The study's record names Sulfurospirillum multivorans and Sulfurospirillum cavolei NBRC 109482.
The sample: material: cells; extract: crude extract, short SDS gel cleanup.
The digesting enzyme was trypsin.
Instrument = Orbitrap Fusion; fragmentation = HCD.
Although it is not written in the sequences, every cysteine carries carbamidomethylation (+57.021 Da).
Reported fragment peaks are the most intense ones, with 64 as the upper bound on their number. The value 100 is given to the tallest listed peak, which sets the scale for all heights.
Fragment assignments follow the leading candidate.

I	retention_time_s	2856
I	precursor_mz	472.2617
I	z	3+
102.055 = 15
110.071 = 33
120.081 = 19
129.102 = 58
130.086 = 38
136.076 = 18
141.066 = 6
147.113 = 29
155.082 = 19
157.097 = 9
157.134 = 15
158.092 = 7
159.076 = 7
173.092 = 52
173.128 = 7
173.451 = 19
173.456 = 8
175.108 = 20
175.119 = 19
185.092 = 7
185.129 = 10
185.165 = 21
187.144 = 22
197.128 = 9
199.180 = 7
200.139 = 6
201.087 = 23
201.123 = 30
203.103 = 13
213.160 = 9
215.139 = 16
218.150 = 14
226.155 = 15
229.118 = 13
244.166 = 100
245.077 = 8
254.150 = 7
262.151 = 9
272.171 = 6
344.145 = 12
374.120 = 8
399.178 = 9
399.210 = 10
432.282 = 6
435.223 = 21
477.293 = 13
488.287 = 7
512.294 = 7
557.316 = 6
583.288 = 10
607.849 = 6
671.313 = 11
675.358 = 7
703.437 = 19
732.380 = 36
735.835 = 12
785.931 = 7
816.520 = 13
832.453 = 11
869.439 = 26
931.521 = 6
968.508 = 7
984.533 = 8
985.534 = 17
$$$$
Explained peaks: 129.10 y1-H2O; 173.09 a2; 130.09 y1-NH3; 110.07 Imm-H; 201.12 y2-NH3; 147.11 y1; 201.09 b2; 120.08 Imm-F; 703.44 y7; 102.06 Imm-E; 218.15 y2; 816.52 y8; 477.29 y9 2+; 399.18 internal NFH; 200.14 y2-H2O; 432.28 y4; 607.85 y11 2+
Putative peptide: AENFHITGITLAK (near certain)
Mods: none | Elemental formula: C64H103N17O19 | Calculated mass: 1413.7616 Da | Error: +1.2 ppm | Intensity explained: 37% | Bond coverage: 7 of 12 | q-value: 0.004 | Source protein: Aspartate ammonia-lyase (aspA2, A0AA86E0R0) | Protein positions: 29-41 | Residues the ladder does not order: A1-E2, N3-F4, T7-I9, T10-L11